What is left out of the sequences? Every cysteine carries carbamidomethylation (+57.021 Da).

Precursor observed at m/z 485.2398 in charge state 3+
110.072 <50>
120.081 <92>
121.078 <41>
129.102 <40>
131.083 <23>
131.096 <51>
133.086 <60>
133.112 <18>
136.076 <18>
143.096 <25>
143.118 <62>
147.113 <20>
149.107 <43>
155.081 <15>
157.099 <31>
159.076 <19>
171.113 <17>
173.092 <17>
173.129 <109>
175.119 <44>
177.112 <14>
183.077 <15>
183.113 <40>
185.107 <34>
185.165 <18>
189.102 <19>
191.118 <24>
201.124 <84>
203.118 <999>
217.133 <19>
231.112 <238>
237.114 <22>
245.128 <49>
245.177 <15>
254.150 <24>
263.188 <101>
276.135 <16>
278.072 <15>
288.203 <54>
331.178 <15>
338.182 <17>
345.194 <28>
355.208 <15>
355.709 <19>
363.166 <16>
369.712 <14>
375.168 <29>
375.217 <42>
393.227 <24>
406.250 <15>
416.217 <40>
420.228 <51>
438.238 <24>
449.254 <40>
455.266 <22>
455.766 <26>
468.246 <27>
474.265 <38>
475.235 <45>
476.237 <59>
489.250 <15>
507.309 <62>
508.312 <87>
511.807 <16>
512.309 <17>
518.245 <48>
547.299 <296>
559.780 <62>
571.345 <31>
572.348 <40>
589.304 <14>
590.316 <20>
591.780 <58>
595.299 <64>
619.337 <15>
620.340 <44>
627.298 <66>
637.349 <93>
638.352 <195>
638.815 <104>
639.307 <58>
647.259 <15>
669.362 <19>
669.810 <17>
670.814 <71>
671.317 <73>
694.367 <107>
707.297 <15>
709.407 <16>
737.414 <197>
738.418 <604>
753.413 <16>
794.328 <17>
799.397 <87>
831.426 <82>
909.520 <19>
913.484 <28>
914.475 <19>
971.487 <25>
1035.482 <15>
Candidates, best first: {"LSAFGM(ox)HFPFQR": 0.99}
Chemical formula: C68H96N18O16S
Monoisotopic mass: 1452.6972 Da
Bond coverage: 8 of 11
Peak labels:
175.119,y(1)
547.299,y(4)
694.367,y(5)
831.426,y(6)
416.217,y(6)++
1035.482,y(8)
518.245,y(8)++
591.780,y(9)++
627.298,y(10)++
670.814,y(11)++
201.124,b(2)
914.475,y(7)-CH4SO
971.487,y(8)-CH4SO
559.780,y(9)-CH4SO++
595.299,y(10)-CH4SO++
638.815,y(11)-CH4SO++
183.113,b(2)-H2O
254.150,b(3)-H2O
173.129,a(2)
276.135,int AFG
363.166,int SAFG
110.072,immonium H
120.081,immonium F
639.307,y(11)-CH4SO++ 13C
671.317,y(11)++ 13C

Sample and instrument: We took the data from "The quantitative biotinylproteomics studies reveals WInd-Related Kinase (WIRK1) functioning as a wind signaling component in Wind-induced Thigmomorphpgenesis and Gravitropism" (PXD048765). The sample derives from Arabidopsis thaliana. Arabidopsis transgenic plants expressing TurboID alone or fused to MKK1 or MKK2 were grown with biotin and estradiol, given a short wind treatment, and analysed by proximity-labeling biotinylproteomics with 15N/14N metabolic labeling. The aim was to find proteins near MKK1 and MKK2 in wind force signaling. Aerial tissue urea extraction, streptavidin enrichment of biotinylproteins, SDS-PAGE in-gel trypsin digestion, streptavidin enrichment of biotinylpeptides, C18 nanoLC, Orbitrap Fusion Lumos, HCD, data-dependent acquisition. Recorded for this sample: material: aerial parts; treatment: wind 4 m/s for 5 min; genotype: MKK1-TurboID transgenic. MS instrument: Orbitrap Fusion Lumos.